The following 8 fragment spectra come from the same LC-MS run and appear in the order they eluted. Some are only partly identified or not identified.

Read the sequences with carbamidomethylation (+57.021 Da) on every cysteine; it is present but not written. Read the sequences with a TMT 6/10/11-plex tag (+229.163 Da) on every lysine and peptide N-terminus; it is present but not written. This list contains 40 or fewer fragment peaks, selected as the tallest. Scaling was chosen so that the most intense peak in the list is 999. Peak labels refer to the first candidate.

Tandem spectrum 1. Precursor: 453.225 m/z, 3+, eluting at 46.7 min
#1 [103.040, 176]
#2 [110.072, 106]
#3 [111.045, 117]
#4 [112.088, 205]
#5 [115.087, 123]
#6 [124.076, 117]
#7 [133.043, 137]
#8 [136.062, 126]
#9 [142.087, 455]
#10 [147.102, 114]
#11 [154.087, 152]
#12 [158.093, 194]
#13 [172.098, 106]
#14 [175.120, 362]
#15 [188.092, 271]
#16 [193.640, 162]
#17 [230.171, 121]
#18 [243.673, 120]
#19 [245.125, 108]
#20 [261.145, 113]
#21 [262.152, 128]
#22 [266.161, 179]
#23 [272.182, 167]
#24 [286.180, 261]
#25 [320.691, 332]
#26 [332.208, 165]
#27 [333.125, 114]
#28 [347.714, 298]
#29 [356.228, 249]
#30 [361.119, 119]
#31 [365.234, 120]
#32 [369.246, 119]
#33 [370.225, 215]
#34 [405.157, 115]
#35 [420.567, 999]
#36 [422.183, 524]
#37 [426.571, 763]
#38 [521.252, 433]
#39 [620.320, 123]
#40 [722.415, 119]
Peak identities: immonium R-NH3 112.088, immonium C(cam) 133.043, y_1-NH3 158.093, y_1 175.120, b_1++ 193.640, tag ion 230.171, y_2-NH3 245.125, y_2 262.152, b_3++ 286.180, b_4-H3PO4++ 320.691, b_5-H3PO4++ 370.225, y_3-NH3 405.157, p-H3PO4+++ 420.567, y_3 422.183, y_4 521.252, y_5 620.320
Suggested sequence: RQGS(ph)VVCSR
Certainty: 0.99
Calculated mass: 1356.6536 Da | Order taken from the database: Q2-G3

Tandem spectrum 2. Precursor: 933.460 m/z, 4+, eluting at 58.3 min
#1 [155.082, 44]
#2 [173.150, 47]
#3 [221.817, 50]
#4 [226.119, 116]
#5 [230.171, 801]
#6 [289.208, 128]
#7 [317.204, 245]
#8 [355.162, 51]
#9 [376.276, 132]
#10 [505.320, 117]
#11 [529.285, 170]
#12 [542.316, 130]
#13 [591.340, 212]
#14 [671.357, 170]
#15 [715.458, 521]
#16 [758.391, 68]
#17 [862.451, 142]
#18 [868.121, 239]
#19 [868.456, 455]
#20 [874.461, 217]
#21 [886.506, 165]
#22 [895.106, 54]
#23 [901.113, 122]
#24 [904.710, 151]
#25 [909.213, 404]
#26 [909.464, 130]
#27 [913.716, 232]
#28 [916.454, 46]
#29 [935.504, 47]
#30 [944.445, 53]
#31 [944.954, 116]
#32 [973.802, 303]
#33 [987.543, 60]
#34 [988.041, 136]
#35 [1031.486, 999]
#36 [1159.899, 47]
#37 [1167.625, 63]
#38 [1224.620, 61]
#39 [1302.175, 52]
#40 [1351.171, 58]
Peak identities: int(PG) 155.082, int(PQ) 226.119, tag ion 230.171, a_1 289.208, b_1 317.204, int(PQE) 355.162, y_1 376.276, y_2 505.320, b_3 542.316, b_4 671.357, y_4 715.458, b_5 758.391, y_13-H3PO4++ 886.506, b_7 916.454, y_13++ 935.504, y_15-H3PO4++ 987.543, y_15-H3PO4++ isotope 988.041, b_8 1031.486, y_19-H3PO4++ 1167.625, y_8 1224.620
Suggested sequence: SPQESTGDPGNSSSVSDGKGSSERGS(ph)PIEK
Certainty: 0.70
Other contenders: SPQESTGDPGNSSSVSDGKGSS(ph)ERGSPIEK - 0.10; SPQESTGDPGNSSSVSDGKGS(ph)SERGSPIEK - 0.10
Too few site-determining ions to place the modification firmly.

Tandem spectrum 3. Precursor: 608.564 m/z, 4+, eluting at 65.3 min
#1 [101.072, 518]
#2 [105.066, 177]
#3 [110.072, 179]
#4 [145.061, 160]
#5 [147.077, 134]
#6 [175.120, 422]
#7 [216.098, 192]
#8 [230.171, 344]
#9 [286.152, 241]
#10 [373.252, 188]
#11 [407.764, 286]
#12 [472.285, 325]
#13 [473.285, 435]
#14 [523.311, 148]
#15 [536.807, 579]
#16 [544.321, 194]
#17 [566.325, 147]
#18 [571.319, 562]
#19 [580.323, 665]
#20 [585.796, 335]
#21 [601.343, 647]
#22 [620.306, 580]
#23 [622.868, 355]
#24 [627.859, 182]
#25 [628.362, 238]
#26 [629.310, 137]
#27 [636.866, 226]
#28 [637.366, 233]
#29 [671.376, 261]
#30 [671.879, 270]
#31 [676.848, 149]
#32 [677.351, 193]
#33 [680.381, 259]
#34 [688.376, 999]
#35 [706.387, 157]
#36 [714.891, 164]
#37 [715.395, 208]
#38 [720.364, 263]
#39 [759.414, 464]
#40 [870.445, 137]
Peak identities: immonium Q 101.072, int(SG) 145.061, y_1 175.120, int(SQ) 216.098, tag ion 230.171, y_2-NH3 286.152, b_3++ 373.252, b_4-H3PO4++ 407.764, b_5-H3PO4++ 472.285, y_4 473.285, b_6-H3PO4++ 536.807, y_5 544.321, b_7-H3PO4++ 580.323, b_6++ 585.796, y_6 601.343, b_7-H2O++ 620.306, b_7++ 629.310, b_8-H3PO4++ 636.866, b_8-H3PO4++ isotope 637.366, b_8-H2O++ 676.848, b_8-H2O++ isotope 677.351, b_9-H3PO4++ 680.381, y_7 688.376, b_9-H2O++ 720.364, y_8 759.414, y_9-NH3 870.445
Suggested sequence: SAKS(ph)EESLSSQASGAGLQR
Certainty: 0.75
Other contenders: S(ph)AKSEESLSSQASGAGLQR - 0.20
Too few site-determining ions to place the modification firmly.

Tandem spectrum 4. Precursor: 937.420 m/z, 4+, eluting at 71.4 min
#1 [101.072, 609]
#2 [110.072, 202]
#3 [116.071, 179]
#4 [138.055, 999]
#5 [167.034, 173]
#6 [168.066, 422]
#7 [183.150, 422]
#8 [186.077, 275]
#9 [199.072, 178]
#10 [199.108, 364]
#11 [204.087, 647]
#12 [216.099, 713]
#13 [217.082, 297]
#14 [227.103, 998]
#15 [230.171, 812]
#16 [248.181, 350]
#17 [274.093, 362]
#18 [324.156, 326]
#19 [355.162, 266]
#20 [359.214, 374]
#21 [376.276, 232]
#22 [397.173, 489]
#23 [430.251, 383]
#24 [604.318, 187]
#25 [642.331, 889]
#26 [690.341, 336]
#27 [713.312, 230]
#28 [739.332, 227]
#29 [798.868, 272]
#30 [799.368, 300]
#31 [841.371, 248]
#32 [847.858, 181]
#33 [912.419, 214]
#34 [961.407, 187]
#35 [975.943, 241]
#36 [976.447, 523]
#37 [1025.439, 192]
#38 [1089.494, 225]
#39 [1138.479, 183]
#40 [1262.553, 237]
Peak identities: immonium Q 101.072, y_2-H2O 216.099, y_2-NH3 217.082, tag ion 230.171, int(PEP) 324.156, int(PEQ) 355.162, b_1 359.214, int(PPSD) 397.173, b_2 430.251, b_10-H3PO4++ 604.318, b_4 642.331, b_12-H3PO4++ 690.341, b_12++ 739.332, b_14-H3PO4++ 798.868, b_14-H3PO4++ isotope 799.368, b_14++ 847.858, b_17-H3PO4++ 975.943, b_17-H3PO4++ isotope 976.447, y_13 1262.553
Suggested sequence: EAPDGPRSS(ph)VGDCGPEQPEPLPPSDSTGAQTSQS
Certainty: 0.30
Other contenders: EAPDGPRS(ph)SVGDCGPEQPEPLPPSDSTGAQTSQS - 0.30
Too few site-determining ions to place the modification firmly.

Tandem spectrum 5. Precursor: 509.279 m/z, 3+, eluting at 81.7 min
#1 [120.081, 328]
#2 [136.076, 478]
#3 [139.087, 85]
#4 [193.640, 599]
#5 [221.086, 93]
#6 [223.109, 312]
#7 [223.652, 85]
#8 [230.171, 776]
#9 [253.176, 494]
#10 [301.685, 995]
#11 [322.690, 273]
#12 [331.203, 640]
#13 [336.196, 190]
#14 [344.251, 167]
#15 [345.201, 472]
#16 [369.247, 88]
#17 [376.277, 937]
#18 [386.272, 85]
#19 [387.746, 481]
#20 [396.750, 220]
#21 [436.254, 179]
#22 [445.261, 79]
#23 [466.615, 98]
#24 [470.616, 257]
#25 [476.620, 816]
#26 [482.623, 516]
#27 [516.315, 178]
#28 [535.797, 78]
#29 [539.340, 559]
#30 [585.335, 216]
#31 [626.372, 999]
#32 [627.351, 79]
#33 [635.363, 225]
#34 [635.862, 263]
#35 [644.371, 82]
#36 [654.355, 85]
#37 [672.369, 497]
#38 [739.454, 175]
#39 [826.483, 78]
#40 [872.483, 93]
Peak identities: immonium F 120.081, immonium Y 136.076, b_1++ 193.640, tag ion 230.171, b_3-H3PO4++ 301.685, b_4-H3PO4++ 345.201, y_1 376.277, b_1 386.272, b_6-H3PO4++ 445.261, p-H3PO4+++ 476.620, b_2-NH3 516.315, y_2 539.340, y_3 626.372, y_4 739.454, y_5 826.483
Suggested sequence: RFS(ph)SLSYK
Certainty: 0.98
Calculated mass: 1524.8107 Da | Order taken from the database: F2-S3

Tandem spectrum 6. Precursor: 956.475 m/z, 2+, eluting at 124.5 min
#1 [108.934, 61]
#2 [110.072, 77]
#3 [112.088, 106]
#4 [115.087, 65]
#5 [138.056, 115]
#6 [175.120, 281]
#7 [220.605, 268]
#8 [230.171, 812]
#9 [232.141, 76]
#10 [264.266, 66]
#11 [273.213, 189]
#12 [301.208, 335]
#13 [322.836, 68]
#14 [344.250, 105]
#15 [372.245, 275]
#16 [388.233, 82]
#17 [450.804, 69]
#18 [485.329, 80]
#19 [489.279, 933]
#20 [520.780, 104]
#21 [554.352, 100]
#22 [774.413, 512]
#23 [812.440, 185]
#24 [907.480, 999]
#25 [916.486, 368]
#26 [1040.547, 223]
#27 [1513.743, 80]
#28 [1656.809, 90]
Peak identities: immonium R-NH3 112.088, y_1 175.120, tag ion 230.171, y_2 232.141, a_1 273.213, b_1 301.208, a_2 344.250, b_2 372.245, y_4 388.233, b_3 485.329, y_5 489.279, b_4-H3PO4 554.352, y_8 774.413, b_6-H3PO4 812.440, p-H3PO4++ 907.480, b_8-H3PO4 1040.547, y_15-H3PO4 1513.743
Suggested sequence: AALS(ph)EELDAVDTGVGR
Certainty: 0.99
Calculated mass: 1910.9189 Da | Order taken from the database: S4-D8, A9-D11, G13-V14

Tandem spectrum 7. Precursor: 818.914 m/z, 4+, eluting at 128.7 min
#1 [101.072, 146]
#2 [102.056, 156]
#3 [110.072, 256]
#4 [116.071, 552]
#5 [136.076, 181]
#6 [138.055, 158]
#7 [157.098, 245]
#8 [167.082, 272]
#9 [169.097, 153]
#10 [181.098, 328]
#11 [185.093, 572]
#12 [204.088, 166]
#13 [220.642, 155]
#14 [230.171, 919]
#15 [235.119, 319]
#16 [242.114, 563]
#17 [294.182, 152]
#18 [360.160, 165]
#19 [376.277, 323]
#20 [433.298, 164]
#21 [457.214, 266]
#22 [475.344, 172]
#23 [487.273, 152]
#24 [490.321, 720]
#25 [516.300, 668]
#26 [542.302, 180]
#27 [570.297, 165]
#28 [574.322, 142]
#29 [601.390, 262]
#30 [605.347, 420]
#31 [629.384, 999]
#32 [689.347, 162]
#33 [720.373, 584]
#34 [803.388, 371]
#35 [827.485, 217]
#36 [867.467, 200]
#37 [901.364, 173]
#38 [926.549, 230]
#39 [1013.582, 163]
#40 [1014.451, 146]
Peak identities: immonium Q 101.072, immonium E 102.056, tag ion 230.171, y_1 376.277, y_2 433.298, y_3 490.321, b_4-H3PO4 574.322, y_4 605.347, b_5-H3PO4 689.347, y_5 720.373, b_6-H3PO4 803.388, b_6 901.364, b_7 1014.451
Suggested sequence: FGS(ph)ADNIPNLKDSLEEGQVDDGGK
Certainty: 0.90
Calculated mass: 3271.6218 Da | Order taken from the database: F1-N6, P8-V19

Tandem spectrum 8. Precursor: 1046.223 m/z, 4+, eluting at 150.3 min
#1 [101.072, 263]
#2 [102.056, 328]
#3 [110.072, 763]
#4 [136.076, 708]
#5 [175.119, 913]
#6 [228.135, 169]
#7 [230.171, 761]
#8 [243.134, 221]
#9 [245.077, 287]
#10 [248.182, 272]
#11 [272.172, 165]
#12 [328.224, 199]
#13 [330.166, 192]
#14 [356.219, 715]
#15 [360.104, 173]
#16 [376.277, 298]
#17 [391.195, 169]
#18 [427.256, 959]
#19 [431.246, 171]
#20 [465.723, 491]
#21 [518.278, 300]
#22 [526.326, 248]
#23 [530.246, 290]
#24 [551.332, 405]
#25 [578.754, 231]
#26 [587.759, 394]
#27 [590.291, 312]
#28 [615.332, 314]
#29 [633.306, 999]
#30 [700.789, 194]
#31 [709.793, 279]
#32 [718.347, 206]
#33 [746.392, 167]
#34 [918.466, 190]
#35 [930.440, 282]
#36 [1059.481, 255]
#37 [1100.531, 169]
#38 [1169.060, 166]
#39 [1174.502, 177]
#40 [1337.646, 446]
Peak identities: immonium Q 101.072, immonium E 102.056, immonium Y 136.076, y_1 175.119, tag ion 230.171, int(IIT) 328.224, int(ITD) 330.166, int(DED) 360.104, y_3 391.195, b_3 431.246, b_4 518.278, y_5 590.291, b_5 633.306, y_6 718.347, b_6 746.392, y_8 918.466, b_8-H3PO4 930.440, b_9-H3PO4 1059.481, b_10-H3PO4 1174.502, y_12 1337.646
Suggested sequence: GGSSDLS(ph)DEDEDAEDSSANIITDLVYQGASLQAQTDR
Certainty: 0.90
Calculated mass: 4180.8284 Da | Order taken from the database: G1-S3, S7-V25, Y26-A29, S30-L31, A33-Q34, T35-D36

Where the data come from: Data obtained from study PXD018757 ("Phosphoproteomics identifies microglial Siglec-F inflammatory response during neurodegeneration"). Organism(s): Mus musculus. The sample: method: TMT labelled, phosphopeptide enrichment, LC-MS/MS. enzyme=trypsin. Tandem mass spectra were obtained by HCD.